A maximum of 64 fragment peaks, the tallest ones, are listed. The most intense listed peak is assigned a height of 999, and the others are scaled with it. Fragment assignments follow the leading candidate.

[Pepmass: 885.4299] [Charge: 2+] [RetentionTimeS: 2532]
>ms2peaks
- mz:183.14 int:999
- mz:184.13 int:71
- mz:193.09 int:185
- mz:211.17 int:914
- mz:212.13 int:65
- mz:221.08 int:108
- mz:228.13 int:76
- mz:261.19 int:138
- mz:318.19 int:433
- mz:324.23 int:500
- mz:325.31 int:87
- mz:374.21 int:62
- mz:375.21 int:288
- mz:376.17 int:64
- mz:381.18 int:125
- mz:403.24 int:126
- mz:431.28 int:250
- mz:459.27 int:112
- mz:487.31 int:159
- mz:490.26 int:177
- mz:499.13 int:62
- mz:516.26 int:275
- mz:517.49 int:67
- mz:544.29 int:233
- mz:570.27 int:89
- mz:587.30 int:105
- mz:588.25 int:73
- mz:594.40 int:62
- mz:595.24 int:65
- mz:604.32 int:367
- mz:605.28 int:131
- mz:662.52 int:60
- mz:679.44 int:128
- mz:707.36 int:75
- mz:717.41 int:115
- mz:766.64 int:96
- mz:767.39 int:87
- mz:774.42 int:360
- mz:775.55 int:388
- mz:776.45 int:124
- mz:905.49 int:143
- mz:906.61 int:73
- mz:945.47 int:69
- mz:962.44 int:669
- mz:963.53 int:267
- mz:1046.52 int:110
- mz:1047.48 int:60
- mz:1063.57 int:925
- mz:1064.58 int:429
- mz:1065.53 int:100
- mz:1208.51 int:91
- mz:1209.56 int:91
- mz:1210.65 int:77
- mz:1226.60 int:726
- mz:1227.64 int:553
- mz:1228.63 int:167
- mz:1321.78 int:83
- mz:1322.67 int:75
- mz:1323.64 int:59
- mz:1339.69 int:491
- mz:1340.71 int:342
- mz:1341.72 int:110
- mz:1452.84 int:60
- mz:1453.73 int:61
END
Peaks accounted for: y3 +GGK (261.19); y4 +N (375.21); y5 +D (490.26); y6 +N (604.32); y7 +I (717.41); y8 +G (774.42); y9 +M (905.49); y10 +G (962.44); y11 +T (1063.57); y12 +Y (1226.60); y13 +L (1339.69); y14 +I (1452.84); y15²⁺ +P (775.55); b2 +GY (221.08); b3 +P (318.19); b4 +I (431.28); b5 +L (544.29); b6 +Y (707.36); y6-NH3 (587.30); y10-NH3 (945.47); y11-NH3 (1046.52); y12-H2O (1208.51); y12-NH3 (1209.56); y15-H2O²⁺ (766.64); a2 (193.09); a4 (403.24); a5 (516.26); a6 (679.44); y4 M+1 (376.17); y6 M+1 (605.28); y9 M+1 (906.61); y10 M+1 (963.53); y11-NH3 M+1 (1047.48); y11 M+1 (1064.58); y12-NH3 M+1 (1210.65); y12 M+1 (1227.64); y13 M+1 (1340.71); y14 M+1 (1453.73)
Top candidate: GYPILYTGMGINDNGGK
ID confidence: high, 99%
Other candidates: none close
Modifications: none
Matched intensity: 68%
Bond coverage: 13 of 16
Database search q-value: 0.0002
Protein: Pyrrolo-quinoline quinone (Ccel_2463, B8I627)
Protein positions: 269-285

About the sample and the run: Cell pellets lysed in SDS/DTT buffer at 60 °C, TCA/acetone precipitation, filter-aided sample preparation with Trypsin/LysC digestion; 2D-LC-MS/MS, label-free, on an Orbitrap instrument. Conditions of this sample: organism: Ruminiclostridium cellulolyticum + Desulfovibrio vulgaris + Methanospirillum hungatei + Methanosaeta concilii; strain: H10 + Hildenborough + JF-1 + GP6; material: cells (quad-culture cell pellet); medium: modified VM medium with 10 g/L cellulose. Protein digestion was performed with trypsin. Recorded with HCD fragmentation (instrument: LTQ Orbitrap Elite). MS2 resolution: low (0.5 m/z tolerance).